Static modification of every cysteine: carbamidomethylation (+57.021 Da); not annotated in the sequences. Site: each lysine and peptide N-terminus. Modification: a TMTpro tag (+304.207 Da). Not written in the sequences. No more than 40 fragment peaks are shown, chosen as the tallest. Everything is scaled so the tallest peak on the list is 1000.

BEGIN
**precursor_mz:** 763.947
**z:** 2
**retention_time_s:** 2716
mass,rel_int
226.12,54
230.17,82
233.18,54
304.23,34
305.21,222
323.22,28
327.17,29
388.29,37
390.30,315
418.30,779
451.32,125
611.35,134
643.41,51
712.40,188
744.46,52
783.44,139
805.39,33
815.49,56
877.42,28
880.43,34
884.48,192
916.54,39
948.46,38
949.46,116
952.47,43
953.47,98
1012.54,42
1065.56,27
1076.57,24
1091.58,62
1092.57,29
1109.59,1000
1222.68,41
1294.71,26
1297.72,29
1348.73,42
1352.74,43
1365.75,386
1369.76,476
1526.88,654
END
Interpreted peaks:
mz,ion
451.32,y1
611.35,y2
712.40,y3
783.44,y4
884.48,y5
1012.54,y6
1109.59,y7
418.30,b1
643.41,b3
744.46,b4
815.49,b5
916.54,b6
1076.57,b7
1091.58,y7-H2O
1092.57,y7-NH3
390.30,a1
1526.88,parent
226.12,internal PQ
327.17,internal PQT
305.21,cleaved tag
Shortlist:
* LPQTATCK (99%)
PTMs: only the fixed ones
Matched intensity: 71%
Bond coverage: 7 of 7
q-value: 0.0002
Neutral mass: 1525.879 Da
Order not shown by the fragments: none

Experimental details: Sample: Rattus norvegicus. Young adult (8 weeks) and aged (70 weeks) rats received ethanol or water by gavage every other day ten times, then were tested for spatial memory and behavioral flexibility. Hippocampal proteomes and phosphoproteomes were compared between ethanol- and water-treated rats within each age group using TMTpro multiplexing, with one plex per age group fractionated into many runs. Sample details: material: hippocampus; time: aged (70 weeks old at start); tmt mix: ethanol gavage and water gavage rats; fraction: 12. Enzymatic digestion was performed using trypsin. Spectrometer: Q Exactive HF.